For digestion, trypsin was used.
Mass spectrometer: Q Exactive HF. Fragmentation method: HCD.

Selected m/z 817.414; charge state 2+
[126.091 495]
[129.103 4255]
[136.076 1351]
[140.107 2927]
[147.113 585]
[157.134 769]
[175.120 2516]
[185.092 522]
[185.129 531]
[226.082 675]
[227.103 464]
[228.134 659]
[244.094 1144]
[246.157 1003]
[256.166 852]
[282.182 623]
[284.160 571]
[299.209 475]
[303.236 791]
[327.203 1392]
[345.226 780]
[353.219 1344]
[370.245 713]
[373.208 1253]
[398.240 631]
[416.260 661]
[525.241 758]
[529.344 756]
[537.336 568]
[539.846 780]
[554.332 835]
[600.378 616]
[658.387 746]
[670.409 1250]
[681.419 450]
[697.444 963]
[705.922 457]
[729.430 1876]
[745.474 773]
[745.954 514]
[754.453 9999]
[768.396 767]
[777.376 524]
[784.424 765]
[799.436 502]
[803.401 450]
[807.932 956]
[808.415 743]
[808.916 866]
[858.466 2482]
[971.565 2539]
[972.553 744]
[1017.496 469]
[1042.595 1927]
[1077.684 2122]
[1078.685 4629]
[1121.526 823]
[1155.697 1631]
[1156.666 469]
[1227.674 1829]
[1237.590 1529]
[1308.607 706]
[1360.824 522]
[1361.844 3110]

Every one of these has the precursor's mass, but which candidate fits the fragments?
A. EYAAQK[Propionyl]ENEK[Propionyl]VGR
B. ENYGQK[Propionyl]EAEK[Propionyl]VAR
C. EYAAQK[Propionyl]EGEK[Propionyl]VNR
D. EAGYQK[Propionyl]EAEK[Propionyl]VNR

Selected: B, ENYGQK[Propionyl]EAEK[Propionyl]VAR. How many b and y ions does each candidate match? 1 for A, 10 for B, 1 for C and 1 for D.

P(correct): 0.90
Matched peaks: y1 at 175.120, y2 at 246.157, y3 at 345.226, y4 at 529.344, y5 at 658.387, y6 at 729.430, y7 at 858.466, y8 at 1042.595, y10 at 1227.674, b2 at 244.094, b2-H2O at 226.082, precursor-H2O++ at 808.415, immonium Y at 136.076, precursor-H2O++ M+1 at 808.916